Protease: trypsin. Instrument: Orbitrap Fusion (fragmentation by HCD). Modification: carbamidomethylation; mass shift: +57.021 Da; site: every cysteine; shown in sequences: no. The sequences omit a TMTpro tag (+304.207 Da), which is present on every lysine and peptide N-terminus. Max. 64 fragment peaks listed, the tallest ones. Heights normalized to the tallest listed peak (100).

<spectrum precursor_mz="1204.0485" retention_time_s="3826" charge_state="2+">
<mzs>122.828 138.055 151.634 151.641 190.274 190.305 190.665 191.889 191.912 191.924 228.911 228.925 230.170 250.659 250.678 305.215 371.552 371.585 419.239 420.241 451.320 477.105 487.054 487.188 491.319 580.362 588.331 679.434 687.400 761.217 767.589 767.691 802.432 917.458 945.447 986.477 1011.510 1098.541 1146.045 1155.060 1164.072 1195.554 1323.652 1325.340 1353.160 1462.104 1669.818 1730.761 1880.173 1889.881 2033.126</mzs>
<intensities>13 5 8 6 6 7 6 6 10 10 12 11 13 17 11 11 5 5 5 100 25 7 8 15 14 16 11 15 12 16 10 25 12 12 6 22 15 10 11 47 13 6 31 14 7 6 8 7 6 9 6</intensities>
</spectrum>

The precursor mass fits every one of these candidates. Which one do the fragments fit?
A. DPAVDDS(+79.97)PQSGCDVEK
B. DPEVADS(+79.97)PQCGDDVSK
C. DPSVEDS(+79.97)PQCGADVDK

A. For the b and y ions, the match counts are 11 for A, 2 for B and 2 for C.

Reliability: 99%
Fragment annotation: 451.320: y1, 580.362: y2, 679.434: y3, 1011.510: y6, 1098.541: y7, 1323.652: y9, 420.241: b1, 588.331: b3, 687.400: b4, 802.432: b5, 917.458: b6, 1889.881: y15-H3PO4, 945.447: y15-H3PO4++, 986.477: b7-H3PO4, 1155.060: precursor-H3PO4++, 305.215: tag ion